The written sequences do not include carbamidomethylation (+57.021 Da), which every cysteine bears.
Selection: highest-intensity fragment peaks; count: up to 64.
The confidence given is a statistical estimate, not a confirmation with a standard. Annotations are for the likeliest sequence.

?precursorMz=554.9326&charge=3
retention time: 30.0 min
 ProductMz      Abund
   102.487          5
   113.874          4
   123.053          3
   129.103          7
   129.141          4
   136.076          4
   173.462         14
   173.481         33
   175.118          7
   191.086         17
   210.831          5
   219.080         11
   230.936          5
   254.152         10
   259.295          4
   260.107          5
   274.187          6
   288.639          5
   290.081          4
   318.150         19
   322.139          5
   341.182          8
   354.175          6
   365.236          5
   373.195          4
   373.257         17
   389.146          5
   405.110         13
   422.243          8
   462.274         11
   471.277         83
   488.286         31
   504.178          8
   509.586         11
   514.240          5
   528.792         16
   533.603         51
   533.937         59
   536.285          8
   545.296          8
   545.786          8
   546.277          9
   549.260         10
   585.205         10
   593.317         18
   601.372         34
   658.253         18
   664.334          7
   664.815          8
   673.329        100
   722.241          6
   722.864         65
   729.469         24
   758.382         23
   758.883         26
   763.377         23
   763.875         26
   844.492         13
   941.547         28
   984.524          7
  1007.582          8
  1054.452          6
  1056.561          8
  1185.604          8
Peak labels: 175.118 = y(1) | 191.086 = a(2) | 219.080 = b(2) | 254.152 = b(3)-CH4SO | 260.107 = internal-VC | 274.187 = y(2) | 290.081 = internal-CE | 318.150 = b(3) | 341.182 = internal-PDK | 365.236 = y(6) 2+ | 373.257 = y(3) | 405.110 = internal-CED | 462.274 = y(8)-H2O 2+ | 471.277 = y(8) 2+ | 488.286 = y(4) | 504.178 = internal-VCED | 528.792 = y(9) 2+ | 533.603 = prec-CH4SO 3+ | 533.937 = prec-CH4SO 3+ M+1 | 549.260 = prec-NH3 3+ | 593.317 = y(10) 2+ | 601.372 = y(5) | 658.253 = b(6)-CH4SO | 664.815 = y(11)-NH3 2+ | 673.329 = y(11) 2+ | 722.241 = b(6) | 722.864 = y(12) 2+ | 729.469 = y(6) | 758.382 = y(13) 2+ | 758.883 = y(13) 2+ M+1 | 844.492 = y(7) | 941.547 = y(8) | 1056.561 = y(9) | 1185.604 = y(10)
Candidate: M(+15.99)AVCEDPDKLDVVR
Confidence in the match: almost certain, 99%
PTMs: oxidation on M1
Chemical formula: C68H115N19O25S2
Calculated monoisotopic mass: 1661.7753 Da
Precursor mass error: +0.4 ppm
Protein: Nucleotide-sugar phosphatase (SJAG_04579, B6K773)
Residues: 174-187
Taxon: Schizosaccharomyces japonicus

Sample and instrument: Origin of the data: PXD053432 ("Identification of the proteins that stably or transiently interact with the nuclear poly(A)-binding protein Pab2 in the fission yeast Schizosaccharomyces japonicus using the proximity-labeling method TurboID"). organism=Schizosaccharomyces japonicus. Conditions of this sample: material: vegetative cells; genotype: parental strain (untagged); treatment: no bait (parental control); extract: streptavidin enrichment of biotinylated proteins. Proteins were cut into peptides with trypsin. Data were collected with HCD fragmentation on Orbitrap Fusion.